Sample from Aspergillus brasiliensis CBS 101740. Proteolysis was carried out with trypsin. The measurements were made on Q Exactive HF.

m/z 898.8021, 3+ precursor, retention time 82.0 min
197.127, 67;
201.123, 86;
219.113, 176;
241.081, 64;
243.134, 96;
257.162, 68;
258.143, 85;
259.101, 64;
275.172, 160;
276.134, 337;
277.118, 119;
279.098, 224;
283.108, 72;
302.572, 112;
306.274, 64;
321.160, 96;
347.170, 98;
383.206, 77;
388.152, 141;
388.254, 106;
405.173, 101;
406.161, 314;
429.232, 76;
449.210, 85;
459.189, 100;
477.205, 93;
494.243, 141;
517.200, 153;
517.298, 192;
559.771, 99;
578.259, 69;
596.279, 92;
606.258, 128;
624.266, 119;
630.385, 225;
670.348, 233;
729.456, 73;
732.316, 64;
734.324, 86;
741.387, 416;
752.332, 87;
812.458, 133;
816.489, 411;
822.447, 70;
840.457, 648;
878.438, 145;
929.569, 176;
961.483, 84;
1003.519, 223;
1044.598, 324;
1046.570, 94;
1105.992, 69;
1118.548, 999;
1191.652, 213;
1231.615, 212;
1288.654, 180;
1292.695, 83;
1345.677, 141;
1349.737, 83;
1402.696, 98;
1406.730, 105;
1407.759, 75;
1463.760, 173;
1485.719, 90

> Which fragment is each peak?
275.172 y2
388.254 y3
517.298 y4
630.385 y5
729.456 y6
816.489 y7
929.569 y8
1044.598 y9
1191.652 y10
1292.695 y11
1349.737 y12
1406.730 y13
1463.760 y14
670.348 b6
741.387 b7
840.457 b8
1003.519 b9
1118.548 b10
559.771 b10++
1231.615 b11
1288.654 b12
1345.677 b13
1402.696 b14
257.162 y2-H2O
258.143 y2-NH3
822.447 b8-H2O
1485.719 b15-H2O
812.458 a8
201.123 IS internal
243.134 LE internal
279.098 YD internal
429.232 SVLE internal

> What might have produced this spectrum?
EADRVVAVYDLGGGTFDISVLEIQK
Assignment confidence: 0.99

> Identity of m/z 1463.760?
That's y14 at m/z 1463.760, in other words the last 14 residues (GGGTFDISVLEIQK), charge 1+.